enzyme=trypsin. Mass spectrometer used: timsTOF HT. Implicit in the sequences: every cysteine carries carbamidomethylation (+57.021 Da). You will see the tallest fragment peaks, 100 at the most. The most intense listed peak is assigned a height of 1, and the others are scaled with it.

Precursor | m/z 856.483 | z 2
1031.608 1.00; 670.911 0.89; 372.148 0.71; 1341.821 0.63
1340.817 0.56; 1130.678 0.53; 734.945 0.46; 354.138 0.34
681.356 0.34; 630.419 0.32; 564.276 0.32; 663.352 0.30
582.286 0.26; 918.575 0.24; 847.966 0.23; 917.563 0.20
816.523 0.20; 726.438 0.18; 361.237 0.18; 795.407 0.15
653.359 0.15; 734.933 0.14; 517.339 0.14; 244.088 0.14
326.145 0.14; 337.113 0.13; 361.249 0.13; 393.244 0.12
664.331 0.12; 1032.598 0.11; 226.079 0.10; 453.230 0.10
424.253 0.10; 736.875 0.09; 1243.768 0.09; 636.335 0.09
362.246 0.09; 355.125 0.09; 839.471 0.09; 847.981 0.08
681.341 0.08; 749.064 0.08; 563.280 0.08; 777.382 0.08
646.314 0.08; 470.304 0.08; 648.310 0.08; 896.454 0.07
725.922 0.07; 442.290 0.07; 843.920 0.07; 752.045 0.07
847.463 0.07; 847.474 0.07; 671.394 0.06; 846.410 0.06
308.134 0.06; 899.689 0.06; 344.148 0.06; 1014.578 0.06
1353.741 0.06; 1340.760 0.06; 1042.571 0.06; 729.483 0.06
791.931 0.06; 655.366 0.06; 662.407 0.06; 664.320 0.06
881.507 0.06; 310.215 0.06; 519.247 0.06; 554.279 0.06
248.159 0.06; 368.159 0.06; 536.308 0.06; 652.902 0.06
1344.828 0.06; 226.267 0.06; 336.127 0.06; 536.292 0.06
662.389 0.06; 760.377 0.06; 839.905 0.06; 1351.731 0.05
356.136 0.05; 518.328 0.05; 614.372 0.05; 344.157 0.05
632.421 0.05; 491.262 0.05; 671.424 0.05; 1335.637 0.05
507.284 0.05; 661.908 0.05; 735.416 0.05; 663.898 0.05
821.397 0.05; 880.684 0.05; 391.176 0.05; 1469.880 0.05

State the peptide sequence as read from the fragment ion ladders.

The 2+ precursor at m/z 856.483 corresponds to a neutral mass of 1710.951 Da.

Here is the y series, read from the C-terminus and starting from water plus a proton (19.018):
y2 248.159: +229.141 = possibly K + T (order not shown)
y3 361.249: +113.090 = L/I
y(n) 517.339: +156.090 = possibly R, or G + V (order not shown)
y(n) 630.419: +113.080 = L/I
y(n) 729.483: +99.064 = V
y(n) 816.523: +87.040 = S
y(n) 917.563: +101.040 = T
y(n) 1031.608: +114.045 = N
y(n) 1130.678: +99.070 = V
y(n) 1243.768: +113.090 = L/I
y(n) 1340.817: +97.049 = P
From the final y ion to the full peptide (MH+): 371.14 = unidentified residues

Stepping through the b ions from the N-terminus, beginning from a proton (1.007):
b2 244.088: +243.081 = possibly D + Q, or E + N (order not shown)
b3 372.148: +128.060 = Q
b5 582.286: +210.138 = possibly L/I + P (order not shown)
b6 681.356: +99.070 = V
b7 795.407: +114.051 = N
b8 896.454: +101.047 = T
b(n) 1351.731: +455.277 = unidentified residues
Gap between the last b ion and the whole peptide (MH+, less water): 342.22 = unidentified residues

Result: [243.081]QPLVNTSVL[156.090]L[229.141], incomplete where a mass is shown. Any L could be I.

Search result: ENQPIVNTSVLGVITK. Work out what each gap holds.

EN weighs 243.086, for the gap of 243.081.
GV weighs 156.090, for the gap of 156.090.
TK weighs 229.143, for the gap of 229.141.
Calculated mass 1710.952 Da; observed 1710.951 Da.

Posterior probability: 99%
Peaks accounted for: y2+ 248.159; y3+ 361.249; y5+ 517.339; y6+ 630.419; y7+ 729.483; y8+ 816.523; y9+ 917.563; y10+ 1031.608; y11+ 1130.678; y12+ 1243.768; y13+ 1340.817; y13++ 670.911; y14++ 734.945; b2+ 244.088; b3+ 372.148; b5+ 582.286; b6+ 681.356; b7+ 795.407; b8+ 896.454; b13+ 1351.731; y10-NH3+ 1014.578; y13-H2O++ 661.908; y13-NH3++ 662.389; y14-H2O++ 725.922; y14-NH3++ 726.438; b2-H2O+ 226.079; b3-H2O+ 354.138; b3-NH3+ 355.125; b5-H2O+ 564.276; b6-H2O+ 663.352; b6-NH3+ 664.331; b7-H2O+ 777.382; a3+ 344.157; a6+ 653.359; p-H2O++ 847.474; p-NH3++ 847.966; int. PIV 310.215; int. PIVN 424.253; y13-H2O++ 13C 662.407; p-H2O++ 13C 847.981; y13+ 13C 1341.821